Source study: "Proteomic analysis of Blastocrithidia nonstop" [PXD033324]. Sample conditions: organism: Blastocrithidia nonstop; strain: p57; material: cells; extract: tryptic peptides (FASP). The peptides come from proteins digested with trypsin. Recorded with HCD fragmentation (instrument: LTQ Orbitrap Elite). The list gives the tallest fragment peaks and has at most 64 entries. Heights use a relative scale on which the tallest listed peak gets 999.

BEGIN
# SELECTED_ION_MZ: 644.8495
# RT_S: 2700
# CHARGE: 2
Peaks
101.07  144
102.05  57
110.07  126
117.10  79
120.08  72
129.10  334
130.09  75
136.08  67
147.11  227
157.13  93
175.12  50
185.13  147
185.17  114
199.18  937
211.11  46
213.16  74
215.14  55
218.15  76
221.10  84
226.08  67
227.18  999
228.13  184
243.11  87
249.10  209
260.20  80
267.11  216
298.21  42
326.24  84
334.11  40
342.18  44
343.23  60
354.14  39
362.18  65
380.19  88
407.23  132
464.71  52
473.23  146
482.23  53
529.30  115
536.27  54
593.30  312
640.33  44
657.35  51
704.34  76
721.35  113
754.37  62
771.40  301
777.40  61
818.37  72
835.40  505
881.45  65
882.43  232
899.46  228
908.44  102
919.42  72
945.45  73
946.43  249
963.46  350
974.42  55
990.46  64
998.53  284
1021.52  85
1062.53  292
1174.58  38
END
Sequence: LLVQNQGEM(+15.99)LK
ID confidence: favoured
Runners-up: LLVQNQGEM(+15.99)IK [outside chance]
I/L variants: identical fragment masses.
Observed mass: 1287.684 Da
Peaks accounted for, taking the likeliest candidate:
  227.18 b2
  199.18 a2
  835.40 y7
  963.46 y8
  129.10 y1-H2O
  593.30 y5
  771.40 y7-CH4SO
  1062.53 y9
  998.53 y9-CH4SO
  946.43 y8-NH3
  899.46 y8-CH4SO
  147.11 y1
  228.13 internal-VQ
  473.23 y8-H2O++
  101.07 immonium Q
  407.23 y3
  529.30 y5-CH4SO
  185.17 internal-LV-CO
  721.35 y6
  243.11 internal-QN
  326.24 b3
  260.20 y2
  130.09 y1-NH3
  213.16 internal-LV
  945.45 y8-H2O
  818.37 y7-NH3
  343.23 y3-CH4SO
  102.05 immonium E
  536.27 y4
  482.23 y8++
  657.35 y6-CH4SO
  342.18 internal-VQN
  334.11 internal-GEM(+15.99)